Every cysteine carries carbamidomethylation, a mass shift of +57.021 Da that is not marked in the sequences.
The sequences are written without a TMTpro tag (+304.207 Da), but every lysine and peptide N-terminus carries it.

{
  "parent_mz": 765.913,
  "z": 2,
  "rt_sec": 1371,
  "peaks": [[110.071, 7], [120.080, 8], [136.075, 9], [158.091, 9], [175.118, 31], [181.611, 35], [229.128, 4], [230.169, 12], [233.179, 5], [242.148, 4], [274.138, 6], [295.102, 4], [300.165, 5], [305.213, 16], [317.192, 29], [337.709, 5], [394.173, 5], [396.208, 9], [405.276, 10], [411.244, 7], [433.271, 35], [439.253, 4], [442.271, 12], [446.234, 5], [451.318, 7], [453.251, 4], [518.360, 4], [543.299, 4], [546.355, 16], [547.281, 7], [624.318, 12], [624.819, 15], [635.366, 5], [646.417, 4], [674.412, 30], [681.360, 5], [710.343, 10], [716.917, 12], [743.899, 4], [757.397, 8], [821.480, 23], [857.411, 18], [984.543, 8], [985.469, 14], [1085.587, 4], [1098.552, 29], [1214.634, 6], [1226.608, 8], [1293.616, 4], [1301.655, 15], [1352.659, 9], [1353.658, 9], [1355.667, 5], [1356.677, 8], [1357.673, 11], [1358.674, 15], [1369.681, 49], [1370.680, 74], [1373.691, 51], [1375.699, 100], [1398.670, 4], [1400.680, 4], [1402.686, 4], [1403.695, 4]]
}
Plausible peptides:
- QLQFYTEAAR (99%)
Calculated mass: 1529.8163 Da; Matched intensity: 38%; Cleavages seen: 8 of 9; Protein: Coiled-coil and C2 domain-containing protein 1A (CC2D1A, Q6P1N0); Location: 912-921; Observed mass: 1529.811 Da; Order not shown by the fragments: none
Peaks accounted for: 433.271: b1, 175.118: y1, 674.412: b3, 317.192: y3, 1098.552: y9, 821.480: b4, 857.411: y7, 546.355: b2, 305.213: whole tag, 985.469: y8, 710.343: y6, 405.276: a1, 158.091: y1-NH3, 136.075: imm(Y), 984.543: b5, 120.080: imm(F), 757.397: precursor-NH3^2, 547.281: y5, 1214.634: b7, 446.234: y4, 300.165: y3-NH3, 518.360: a2, 229.128: y2-NH3, 1085.587: b6, 646.417: a3

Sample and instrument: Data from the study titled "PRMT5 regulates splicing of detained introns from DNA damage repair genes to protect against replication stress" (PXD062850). Source species: Homo sapiens. Sample conditions: material: Merkel cell carcinoma cells. The digest was prepared with trypsin. Instrument and fragmentation method: Orbitrap Eclipse, HCD.